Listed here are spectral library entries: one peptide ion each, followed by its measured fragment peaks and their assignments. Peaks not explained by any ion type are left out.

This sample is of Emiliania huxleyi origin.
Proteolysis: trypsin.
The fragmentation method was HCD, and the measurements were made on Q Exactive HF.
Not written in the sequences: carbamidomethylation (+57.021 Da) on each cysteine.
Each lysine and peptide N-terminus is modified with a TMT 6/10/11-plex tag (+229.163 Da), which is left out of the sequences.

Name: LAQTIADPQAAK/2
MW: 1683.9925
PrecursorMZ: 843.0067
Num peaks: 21
226.119 4 PQ internal
230.171 100 tag ion
297.156 4 PQA internal
315.260 15 a1+
343.255 25 b1+
376.276 30 y1+
386.297 4 a2+
414.292 15 b2+
447.313 18 y2+
514.355 4 a3+
518.351 11 y3+
542.351 15 b3+
615.403 4 a4+
625.388 5 b4-H2O+
629.382 5 y4-NH3+
643.398 16 b4+
738.473 3 b5-H2O+
743.462 42 y5+
756.482 5 b5+
929.526 3 y7+
942.547 19 b7+
ID confidence: 99%

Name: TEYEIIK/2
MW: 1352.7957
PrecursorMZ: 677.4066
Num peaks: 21
136.076 6 Y immonium
230.170 100 tag ion
265.118 4 EY-CO internal
293.113 6 EY internal
303.223 11 a1+
331.218 16 b1+
376.276 53 y1+
432.266 12 a2+
460.261 34 b2+
489.360 26 y2+
595.329 8 a3+
602.444 14 y3+
623.324 14 b3+
724.371 10 a4+
731.485 4 y4+
752.366 37 b4+
837.456 4 a5+
865.451 17 b5+
894.551 6 y5+
978.535 8 b6+
1023.591 3 y6+
ID confidence: 99%

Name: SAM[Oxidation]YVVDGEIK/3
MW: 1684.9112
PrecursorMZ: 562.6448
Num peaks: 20
102.056 7 E immonium
136.076 73 Y immonium
173.056 6 DG internal
187.072 6 GE internal
215.103 6 VD internal
230.171 76 tag ion
302.099 5 DGE internal
317.203 7 b1+
376.276 100 y1+
388.240 37 b2+
471.277 23 b3-CH4SO+
489.360 44 y2+
535.275 67 b3+
634.340 14 b4-CH4SO+
670.344 13 a4+
675.424 14 y4+
698.339 52 b4+
733.409 7 b5-CH4SO+
790.451 7 y5+
797.407 10 b5+
ID confidence: 99%

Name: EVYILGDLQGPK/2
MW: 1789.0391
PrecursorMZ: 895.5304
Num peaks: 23
136.076 11 Y immonium
155.082 4 GP internal
230.171 100 tag ion
286.140 4 LGD internal
331.218 30 a1+
359.213 75 b1+
376.276 27 y1+
430.287 20 a2+
458.282 56 b2+
473.329 30 y2+
530.351 32 y3+
593.350 16 a3+
621.345 63 b3+
640.399 4 y4-H2O+
641.382 6 y4-NH3+
706.435 7 a4+
734.430 18 b4+
771.494 11 y5+
847.513 6 b5+
904.534 3 b6+
943.542 10 y7+
1019.562 13 b7+
1056.627 7 y8+
ID confidence: 99%